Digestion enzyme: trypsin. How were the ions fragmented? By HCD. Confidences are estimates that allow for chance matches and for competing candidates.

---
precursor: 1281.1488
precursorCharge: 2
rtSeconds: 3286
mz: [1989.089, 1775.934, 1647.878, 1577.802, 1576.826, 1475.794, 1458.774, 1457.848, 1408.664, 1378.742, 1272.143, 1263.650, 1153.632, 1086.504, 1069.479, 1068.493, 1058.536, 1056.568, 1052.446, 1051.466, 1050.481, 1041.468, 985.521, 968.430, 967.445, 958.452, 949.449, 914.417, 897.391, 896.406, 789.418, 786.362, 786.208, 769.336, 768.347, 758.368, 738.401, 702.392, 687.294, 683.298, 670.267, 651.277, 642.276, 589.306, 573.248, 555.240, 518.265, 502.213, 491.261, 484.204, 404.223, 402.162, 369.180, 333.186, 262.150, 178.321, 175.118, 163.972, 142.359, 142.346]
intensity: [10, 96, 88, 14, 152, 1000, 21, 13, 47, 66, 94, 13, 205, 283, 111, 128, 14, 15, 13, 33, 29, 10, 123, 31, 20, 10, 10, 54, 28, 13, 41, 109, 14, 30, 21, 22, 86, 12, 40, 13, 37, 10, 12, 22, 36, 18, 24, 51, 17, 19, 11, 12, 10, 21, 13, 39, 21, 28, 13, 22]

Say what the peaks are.
- y(1), 175.118
- y(2), 262.150
- y(3), 333.186
- b(4)-18, 369.180
- int(TDAN), 402.162
- y(4), 404.223
- b(5)-18, 484.204
- int(PPQPA), 491.261
- b(5), 502.213
- y(5), 518.265
- b(6)-18, 555.240
- b(6), 573.248
- y(6), 589.306
- b(7)-17, 670.267
- b(7), 687.294
- y(7), 702.392
- y(15)(2+), 738.401
- a(8), 758.368
- b(8)-18, 768.347
- b(8)-17, 769.336
- b(8), 786.362
- y(8), 789.418
- b(9)-18, 896.406
- b(9)-17, 897.391
- b(9), 914.417
- b(10)-18, 967.445
- b(10)-17, 968.430
- y(11), 1056.568
- b(11)-18, 1068.493
- b(11)-17, 1069.479
- b(11), 1086.504
- y(12), 1153.632
- parent-18(2+), 1272.143
- y(14), 1378.742
- b(14), 1408.664
- y(15)-17, 1458.774
- y(15), 1475.794
- y(16), 1576.826
- y(17), 1647.878
- y(18), 1775.934

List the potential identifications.
PSTTDANVQATPPQPAPVSLANAASR
Chance of being right: 0.99

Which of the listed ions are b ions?
b5, b6, b7, b8, b9, b11 and b14.

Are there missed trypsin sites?
No missed sites.